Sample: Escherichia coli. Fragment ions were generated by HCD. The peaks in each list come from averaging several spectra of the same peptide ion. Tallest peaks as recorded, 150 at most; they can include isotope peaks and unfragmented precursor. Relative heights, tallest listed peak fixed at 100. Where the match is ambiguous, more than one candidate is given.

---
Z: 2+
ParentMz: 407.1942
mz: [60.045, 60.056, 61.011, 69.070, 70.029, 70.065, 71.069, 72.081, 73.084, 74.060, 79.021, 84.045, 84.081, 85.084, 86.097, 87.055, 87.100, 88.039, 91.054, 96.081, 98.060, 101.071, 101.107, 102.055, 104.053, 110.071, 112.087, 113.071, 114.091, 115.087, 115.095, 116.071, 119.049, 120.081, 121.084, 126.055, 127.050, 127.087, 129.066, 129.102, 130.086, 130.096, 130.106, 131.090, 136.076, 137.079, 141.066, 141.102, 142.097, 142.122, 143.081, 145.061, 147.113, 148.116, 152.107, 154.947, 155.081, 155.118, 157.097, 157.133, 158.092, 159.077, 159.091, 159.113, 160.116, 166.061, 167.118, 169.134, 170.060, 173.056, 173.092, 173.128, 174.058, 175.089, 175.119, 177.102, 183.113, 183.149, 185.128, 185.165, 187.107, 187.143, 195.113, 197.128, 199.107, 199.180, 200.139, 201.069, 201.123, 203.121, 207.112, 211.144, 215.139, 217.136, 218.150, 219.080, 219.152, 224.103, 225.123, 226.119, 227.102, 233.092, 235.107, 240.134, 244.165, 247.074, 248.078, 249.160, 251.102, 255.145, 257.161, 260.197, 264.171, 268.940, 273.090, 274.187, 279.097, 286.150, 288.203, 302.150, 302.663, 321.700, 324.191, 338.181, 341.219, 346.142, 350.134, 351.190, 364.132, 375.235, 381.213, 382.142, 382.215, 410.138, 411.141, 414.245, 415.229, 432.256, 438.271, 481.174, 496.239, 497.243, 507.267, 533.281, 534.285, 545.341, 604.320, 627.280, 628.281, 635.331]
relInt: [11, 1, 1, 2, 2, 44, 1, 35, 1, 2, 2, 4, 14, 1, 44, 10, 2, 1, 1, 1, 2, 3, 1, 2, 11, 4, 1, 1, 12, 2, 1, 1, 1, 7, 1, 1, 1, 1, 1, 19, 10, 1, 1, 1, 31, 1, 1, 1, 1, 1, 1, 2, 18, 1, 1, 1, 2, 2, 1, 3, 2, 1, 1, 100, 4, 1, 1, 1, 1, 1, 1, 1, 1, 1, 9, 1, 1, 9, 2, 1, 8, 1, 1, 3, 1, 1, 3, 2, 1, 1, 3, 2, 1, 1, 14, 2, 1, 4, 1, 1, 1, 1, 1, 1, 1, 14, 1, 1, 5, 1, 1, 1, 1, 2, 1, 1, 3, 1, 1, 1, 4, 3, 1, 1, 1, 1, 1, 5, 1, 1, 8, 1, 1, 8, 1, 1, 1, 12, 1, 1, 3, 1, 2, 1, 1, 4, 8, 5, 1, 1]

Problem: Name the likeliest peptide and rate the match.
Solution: SVMDYAK (near certain)

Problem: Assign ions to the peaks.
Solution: y1 at 147.113; y2 at 218.150; y3 at 381.213; y4 at 496.239; y5 at 627.280; b2 at 187.107; y1-H2O at 129.102; y1-NH3 at 130.086; y2-H2O at 200.139; y2-NH3 at 201.123; a1 at 60.045; a2 at 159.113; YA-CO internal at 207.112; MD-CO internal at 219.080; YA internal at 235.107; MD internal at 247.074; DY-CO internal at 251.102; DY internal at 279.097; VMD internal at 346.142; DYA internal at 350.134; MDY internal at 410.138; MDYA internal at 481.174; Imm-V at 72.081; Imm-K-NH3 at 84.081; Imm-D at 88.039; Imm-K at 101.107; Imm-M at 104.053; Imm-Y at 136.076; Imm-V M+1 at 73.084; Imm-K-NH3 M+1 at 85.084; y1-H2O M+1 at 130.106; y1-NH3 M+1 at 131.090; Imm-Y M+1 at 137.079; y1 M+1 at 148.116; a2 M+1 at 160.116; y2 M+1 at 219.152; MD internal M+1 at 248.078; y3 M+1 at 382.215; MDY internal M+1 at 411.141; y4 M+1 at 497.243; y5 M+1 at 628.281